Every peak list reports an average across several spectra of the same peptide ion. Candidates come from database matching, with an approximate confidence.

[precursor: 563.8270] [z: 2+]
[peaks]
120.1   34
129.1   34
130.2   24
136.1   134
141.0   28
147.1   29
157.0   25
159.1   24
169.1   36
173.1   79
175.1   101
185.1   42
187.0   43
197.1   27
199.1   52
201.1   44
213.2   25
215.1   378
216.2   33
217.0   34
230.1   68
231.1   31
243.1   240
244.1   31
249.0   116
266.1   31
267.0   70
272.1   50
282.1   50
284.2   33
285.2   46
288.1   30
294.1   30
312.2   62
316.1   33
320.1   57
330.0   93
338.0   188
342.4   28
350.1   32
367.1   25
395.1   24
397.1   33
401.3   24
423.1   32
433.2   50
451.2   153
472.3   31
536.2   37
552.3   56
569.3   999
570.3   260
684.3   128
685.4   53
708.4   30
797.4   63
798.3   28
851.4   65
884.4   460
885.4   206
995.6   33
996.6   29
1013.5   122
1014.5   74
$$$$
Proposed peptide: IESLDPALLR
Confidence: 0.99
Formula: C50H87N13O16
Calculated mass: 1125.6394 Da
Intensity explained: 63%
Bonds covered: 9 of 9
Order taken from the database: none
Peak annotations:
y1-H2O 157.0
y1 175.1
a2 215.1
b2 243.1
y5++ 285.2
y2 288.1
b3-H2O 312.2
b3 330.0
y3 401.3
y4 472.3
y5-NH3 552.3
y5 569.3
y5 iso1 570.3
y6 684.3
y6 iso1 685.4
y7 797.4
y7 iso1 798.3
y8 884.4
y8 iso1 885.4
y9-H2O 995.6
y9 1013.5
y9 iso1 1014.5

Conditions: The specimen is from Zea mays. Fragmentation | HCD. The fragment scans are low resolution (about ±0.5 m/z).